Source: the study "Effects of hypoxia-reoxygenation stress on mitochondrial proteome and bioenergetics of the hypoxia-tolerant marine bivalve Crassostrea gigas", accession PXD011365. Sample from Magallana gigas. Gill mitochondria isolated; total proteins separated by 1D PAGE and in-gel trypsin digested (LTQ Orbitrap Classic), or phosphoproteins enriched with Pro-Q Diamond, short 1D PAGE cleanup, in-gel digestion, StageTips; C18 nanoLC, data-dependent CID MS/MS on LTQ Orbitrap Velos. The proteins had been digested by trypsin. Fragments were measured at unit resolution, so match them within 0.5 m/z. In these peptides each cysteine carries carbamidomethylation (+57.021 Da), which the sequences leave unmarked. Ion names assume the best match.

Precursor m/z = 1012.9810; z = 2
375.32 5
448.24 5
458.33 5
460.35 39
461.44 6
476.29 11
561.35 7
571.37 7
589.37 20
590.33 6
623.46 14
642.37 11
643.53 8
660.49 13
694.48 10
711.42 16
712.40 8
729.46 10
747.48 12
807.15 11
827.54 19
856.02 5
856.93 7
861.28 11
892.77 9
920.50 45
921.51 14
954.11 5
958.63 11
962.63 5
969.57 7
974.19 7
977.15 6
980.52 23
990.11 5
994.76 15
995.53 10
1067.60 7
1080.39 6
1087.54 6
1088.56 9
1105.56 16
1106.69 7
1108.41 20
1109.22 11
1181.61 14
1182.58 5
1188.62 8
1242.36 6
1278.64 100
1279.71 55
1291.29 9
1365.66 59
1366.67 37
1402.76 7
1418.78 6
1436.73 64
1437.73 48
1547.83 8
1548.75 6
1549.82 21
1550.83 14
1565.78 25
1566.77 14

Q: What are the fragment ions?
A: 460.35 = y4 | 623.46 = y5 | 694.48 = y6 | 920.50 = y8 | 1067.60 = y9 | 1181.61 = y10 | 1278.64 = y11 | 1365.66 = y12 | 1436.73 = y13 | 1549.82 = y14 | 856.93 = y15^2 | 962.63 = y17^2 | 476.29 = b4 | 589.37 = b5 | 660.49 = b6 | 747.48 = b7 | 958.63 = b9 | 1105.56 = b10 | 1402.76 = b13 | 1565.78 = b14 | 1418.78 = y13-H2O | 458.33 = b4-H2O | 571.37 = b5-H2O | 642.37 = b6-H2O | 729.46 = b7-H2O | 827.54 = b8-NH3 | 1087.54 = b10-H2O | 1088.56 = b10-NH3 | 1547.83 = b14-H2O | 448.24 = a4 | 561.35 = a5 | 461.44 = y4 M+1 | 590.33 = b5 M+1 | 921.51 = y8 M+1 | 1106.69 = b10 M+1 | 1182.58 = y10 M+1 | 1279.71 = y11 M+1 | 1366.67 = y12 M+1 | 1437.73 = y13 M+1 | 1550.83 = y14 M+1 | 1566.77 = b14 M+1

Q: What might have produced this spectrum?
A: TPNYIASPNFPEAYPSEK
How sure: high, 99%

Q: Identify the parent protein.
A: Deleted in malignant brain tumors 1 protein (A0A8W8MSM1), residues 24 to 41 (other genes whose proteins hold it: 1).

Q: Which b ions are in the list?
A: b4, b5, b6, b7, b9, b10, b13 and b14.